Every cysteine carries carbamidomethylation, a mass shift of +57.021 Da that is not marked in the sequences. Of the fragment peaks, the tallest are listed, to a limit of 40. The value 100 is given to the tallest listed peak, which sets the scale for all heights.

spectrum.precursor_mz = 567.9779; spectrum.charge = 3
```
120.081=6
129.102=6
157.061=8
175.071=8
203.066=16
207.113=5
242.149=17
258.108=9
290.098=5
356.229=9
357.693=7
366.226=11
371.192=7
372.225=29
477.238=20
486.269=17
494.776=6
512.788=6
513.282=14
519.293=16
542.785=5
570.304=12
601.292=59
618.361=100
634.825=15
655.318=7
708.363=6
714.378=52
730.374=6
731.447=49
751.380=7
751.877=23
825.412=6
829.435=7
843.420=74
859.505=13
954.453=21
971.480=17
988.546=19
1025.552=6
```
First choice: KNIYVLQELDNPGAK (0.99)
Molecular formula: C76H124N20O24; Error: +1.3 ppm; Explained intensity: 79%; Precursor neutral mass: 1700.912 Da; Residues the ladder does not order: K1-I3, P12-K15
Assignments:
- y1-H2O+, 129.102
- int(LQ), 242.149
- int(QE), 258.108
- b3+, 356.229
- y7++, 357.693
- b6++, 366.226
- int(LQE), 371.192
- y4+, 372.225
- y9-H2O++, 477.238
- y5+, 486.269
- b8++, 494.776
- b4+, 519.293
- y10++, 542.785
- y6+, 601.292
- b5+, 618.361
- y7+, 714.378
- b6+, 731.447
- y8-H2O+, 825.412
- y8+, 843.420
- b7+, 859.505
- y9-NH3+, 954.453
- y9+, 971.480
- b8+, 988.546

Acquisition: In terms of species, the sample is from Homo sapiens. Tandem mass spectra were obtained by HCD.